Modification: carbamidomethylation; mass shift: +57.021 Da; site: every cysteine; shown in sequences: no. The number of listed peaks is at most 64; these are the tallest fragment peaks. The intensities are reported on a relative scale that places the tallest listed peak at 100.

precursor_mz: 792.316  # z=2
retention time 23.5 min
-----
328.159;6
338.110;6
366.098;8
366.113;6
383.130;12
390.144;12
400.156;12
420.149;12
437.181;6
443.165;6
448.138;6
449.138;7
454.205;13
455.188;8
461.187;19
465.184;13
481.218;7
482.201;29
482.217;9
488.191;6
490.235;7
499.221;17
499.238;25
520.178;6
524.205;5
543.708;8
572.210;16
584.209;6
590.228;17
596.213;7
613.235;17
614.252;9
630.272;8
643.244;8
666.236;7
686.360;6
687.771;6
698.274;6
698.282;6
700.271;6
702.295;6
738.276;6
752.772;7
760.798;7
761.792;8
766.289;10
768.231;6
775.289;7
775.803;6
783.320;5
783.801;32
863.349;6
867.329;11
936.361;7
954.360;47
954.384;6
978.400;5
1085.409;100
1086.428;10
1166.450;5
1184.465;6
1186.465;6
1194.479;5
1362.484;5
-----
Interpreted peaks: 390.144 [y2 +Y[Phospho]K]; 461.187 [y3 +A]; 590.228 [y4 +E]; 867.329 [y6 +NY]; 954.360 [y7 +S]; 1085.409 [y8 +M]; 1184.465 [y9 +V]; 400.156 [b4]; 499.221 [b5 +V]; 630.272 [b6 +M]; 1194.479 [b11]; 572.210 [y4-H2O]; 936.361 [y7-H2O]; 1166.450 [y9-H2O]; 698.274 [y11-NH3++]; 383.130 [b4-NH3]; 481.218 [b5-H2O]; 482.201 [b5-NH3]; 613.235 [b6-NH3]; 700.271 [b7-NH3]; 783.320 [parent-H2O++]; 783.801 [parent-NH3++]; 328.159 [int. NNV]
First choice: GNNNVMSNYEAY[Phospho]K
Confidence: 99%
Modifications: phosphorylation on Y12
Molecular formula: C63H95N18O26PS
Calculated mass: 1582.6123 Da
Backbone bonds with an ion: 7 of 12
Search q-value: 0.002
Precursor neutral mass: 1582.617 Da

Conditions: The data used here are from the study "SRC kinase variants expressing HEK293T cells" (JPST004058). This sample is of Homo sapiens origin. The sample: strain: HEK293T; material: cell lysate; extract: TiO2 phosphopeptide enrichment. The proteins were cleaved with trypsin.